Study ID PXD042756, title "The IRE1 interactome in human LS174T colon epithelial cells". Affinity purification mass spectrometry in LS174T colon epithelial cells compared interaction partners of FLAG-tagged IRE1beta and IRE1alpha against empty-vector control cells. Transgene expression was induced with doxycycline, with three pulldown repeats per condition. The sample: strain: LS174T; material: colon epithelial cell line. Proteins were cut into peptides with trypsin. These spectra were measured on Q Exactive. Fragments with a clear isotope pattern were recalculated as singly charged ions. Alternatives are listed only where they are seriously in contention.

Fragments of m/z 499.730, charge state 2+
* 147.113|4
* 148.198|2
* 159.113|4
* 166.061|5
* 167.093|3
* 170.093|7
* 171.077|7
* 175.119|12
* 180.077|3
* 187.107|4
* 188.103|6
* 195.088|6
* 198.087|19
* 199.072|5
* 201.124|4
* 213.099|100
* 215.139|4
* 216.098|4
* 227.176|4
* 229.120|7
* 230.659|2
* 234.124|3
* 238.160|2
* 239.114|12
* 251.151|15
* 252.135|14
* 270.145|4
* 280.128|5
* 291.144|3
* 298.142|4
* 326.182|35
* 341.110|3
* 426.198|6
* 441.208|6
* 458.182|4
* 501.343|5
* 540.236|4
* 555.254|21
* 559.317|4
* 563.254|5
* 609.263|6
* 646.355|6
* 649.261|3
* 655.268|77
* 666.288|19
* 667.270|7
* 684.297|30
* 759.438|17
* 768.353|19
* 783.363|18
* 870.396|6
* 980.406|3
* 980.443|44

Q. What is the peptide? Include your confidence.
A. QSVENDIHG, probability 99%

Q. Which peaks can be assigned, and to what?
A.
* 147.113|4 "unknown"
* 148.198|2 "unknown"
* 159.113|4 "int. SV-CO"
* 166.061|5 "unknown"
* 167.093|3 "unknown"
* 170.093|7 "unknown"
* 171.077|7 "unknown"
* 175.119|12 "unknown"
* 180.077|3 "unknown"
* 187.107|4 "int. SV"
* 188.103|6 "a2"
* 195.088|6 "y2-H2O"
* 198.087|19 "b2-H2O"
* 199.072|5 "b2-NH3"
* 201.124|4 "int. VE-CO"
* 213.099|100 "y2"
* 215.139|4 "unknown"
* 216.098|4 "b2"
* 227.176|4 "unknown"
* 229.120|7 "int. VE"
* 230.659|2 "unknown"
* 234.124|3 "unknown"
* 238.160|2 "unknown"
* 239.114|12 "unknown"
* 251.151|15 "int. IH"
* 252.135|14 "unknown"
* 270.145|4 "unknown"
* 280.128|5 "unknown"
* 291.144|3 "unknown"
* 298.142|4 "b3-NH3"
* 326.182|35 "y3"
* 341.110|3 "unknown"
* 426.198|6 "b4-H2O"
* 441.208|6 "y4"
* 458.182|4 "unknown"
* 501.343|5 "unknown"
* 540.236|4 "b5-H2O"
* 555.254|21 "y5"
* 559.317|4 "unknown"
* 563.254|5 "unknown"
* 609.263|6 "unknown"
* 646.355|6 "unknown"
* 649.261|3 "unknown"
* 655.268|77 "b6-H2O"
* 666.288|19 "y6-H2O"
* 667.270|7 "y6-NH3"
* 684.297|30 "y6"
* 759.438|17 "unknown"
* 768.353|19 "b7-H2O"
* 783.363|18 "y7"
* 870.396|6 "y8"
* 980.406|3 "unknown"
* 980.443|44 "unknown"